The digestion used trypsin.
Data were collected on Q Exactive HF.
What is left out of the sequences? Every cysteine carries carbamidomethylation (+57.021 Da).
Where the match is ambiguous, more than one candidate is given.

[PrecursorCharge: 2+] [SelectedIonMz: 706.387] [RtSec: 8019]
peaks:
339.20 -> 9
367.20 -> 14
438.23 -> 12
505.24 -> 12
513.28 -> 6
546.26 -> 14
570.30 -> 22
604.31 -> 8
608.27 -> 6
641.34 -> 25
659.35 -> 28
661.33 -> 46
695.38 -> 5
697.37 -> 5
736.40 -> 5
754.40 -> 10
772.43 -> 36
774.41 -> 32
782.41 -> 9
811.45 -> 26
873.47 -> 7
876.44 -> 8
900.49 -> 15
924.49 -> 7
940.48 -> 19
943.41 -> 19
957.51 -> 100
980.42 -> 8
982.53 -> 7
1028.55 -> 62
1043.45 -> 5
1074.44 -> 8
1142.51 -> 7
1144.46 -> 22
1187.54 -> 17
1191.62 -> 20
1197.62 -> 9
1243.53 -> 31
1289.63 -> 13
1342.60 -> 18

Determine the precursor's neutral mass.
Take the m/z, subtract 1.00728, multiply what remains by 2, and you get 1410.759 Da.

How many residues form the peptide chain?
The peptide is 13 residues long.

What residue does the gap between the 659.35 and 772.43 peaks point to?
A difference of 113.08 is observed; it matches leucine or isoleucine (L/I), residue mass 113.08.

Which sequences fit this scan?
QAALAGQILNEQR
Match confidence: near certain

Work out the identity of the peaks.
y4 = 546.26 | y5 = 659.35 | y6 = 772.43 | y7 = 900.49 | y8 = 957.51 | y9 = 1028.55 | y5-H2O = 641.34 | y8-NH3 = 940.48 | b4-NH3 = 367.20 | b5-NH3 = 438.23 | b8-NH3 = 736.40
Probable second peptide in the scan: AEGGFDIHSDDVVLGVTGDGR (3+, m/z 706.00): y5 = 505.24 | y6 = 604.31 | y7 = 661.33 | y8 = 774.41 | y9 = 873.47 | b11 = 1144.46 | b12 = 1243.53 | b13 = 1342.60